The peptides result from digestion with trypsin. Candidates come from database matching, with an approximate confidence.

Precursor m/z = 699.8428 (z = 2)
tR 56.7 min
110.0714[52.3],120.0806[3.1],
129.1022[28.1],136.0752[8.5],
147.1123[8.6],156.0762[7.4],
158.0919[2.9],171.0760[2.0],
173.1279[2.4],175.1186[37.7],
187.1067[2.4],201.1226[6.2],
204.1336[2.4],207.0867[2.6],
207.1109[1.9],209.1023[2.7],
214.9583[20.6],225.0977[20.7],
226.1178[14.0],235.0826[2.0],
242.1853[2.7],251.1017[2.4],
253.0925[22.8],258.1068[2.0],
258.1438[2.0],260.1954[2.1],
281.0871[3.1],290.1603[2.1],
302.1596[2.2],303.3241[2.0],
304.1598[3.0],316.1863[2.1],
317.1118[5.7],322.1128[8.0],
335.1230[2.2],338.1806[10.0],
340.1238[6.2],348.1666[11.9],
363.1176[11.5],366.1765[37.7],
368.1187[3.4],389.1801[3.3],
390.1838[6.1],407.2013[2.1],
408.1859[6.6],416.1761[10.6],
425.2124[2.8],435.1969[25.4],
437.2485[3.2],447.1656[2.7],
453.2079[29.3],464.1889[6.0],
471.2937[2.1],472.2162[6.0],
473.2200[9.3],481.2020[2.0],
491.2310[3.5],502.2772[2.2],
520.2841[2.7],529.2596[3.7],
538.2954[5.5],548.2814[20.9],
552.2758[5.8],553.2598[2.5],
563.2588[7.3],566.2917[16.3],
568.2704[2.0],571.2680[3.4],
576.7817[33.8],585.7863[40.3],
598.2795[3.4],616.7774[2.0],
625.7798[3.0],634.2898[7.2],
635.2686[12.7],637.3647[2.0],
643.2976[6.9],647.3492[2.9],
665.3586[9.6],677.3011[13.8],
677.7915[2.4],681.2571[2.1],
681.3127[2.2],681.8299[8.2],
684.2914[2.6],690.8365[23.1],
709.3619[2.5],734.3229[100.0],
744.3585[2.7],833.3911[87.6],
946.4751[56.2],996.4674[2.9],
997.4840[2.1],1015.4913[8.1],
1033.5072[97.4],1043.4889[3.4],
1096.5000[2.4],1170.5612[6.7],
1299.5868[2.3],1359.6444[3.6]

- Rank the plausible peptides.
  IDHSLVGNVC(+57.02)ER
Probability correct: 99%

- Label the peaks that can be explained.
  110.0714 → imm. H
158.0919 → y1-NH3
175.1186 → y1
201.1226 → a2
207.0867 → internal-HS-H2O
225.0977 → internal-HS
253.0925 → internal-DH
304.1598 → y2
322.1128 → internal-DHS-H2O
338.1806 → a3
340.1238 → internal-DHS
348.1666 → b3-H2O
366.1765 → b3
425.2124 → a4
435.1969 → b4-H2O
437.2485 → internal-HSLV
447.1656 → y3-NH3
453.2079 → b4
464.1889 → y3
538.2954 → a5
548.2814 → b5-H2O
563.2588 → y4
566.2917 → b5
576.7817 → y10-H2O^2
585.7863 → y10^2
634.2898 → y11-H2O^2
637.3647 → a6
643.2976 → y11^2
647.3492 → b6-H2O
665.3586 → b6
677.3011 → y5
690.8365 → prec-H2O^2
734.3229 → y6
833.3911 → y7
946.4751 → y8
1015.4913 → y9-H2O
1033.5072 → y9
1170.5612 → y10

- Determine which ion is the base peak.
  That peak, m/z 734.3229, is y6: the last 6 residues (GNVCER), charge 1+.

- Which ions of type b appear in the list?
  b3, b4, b5 and b6.

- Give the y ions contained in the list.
  y1, y2, y3, y4, y5, y6, y7, y8, y9, y10 and y11.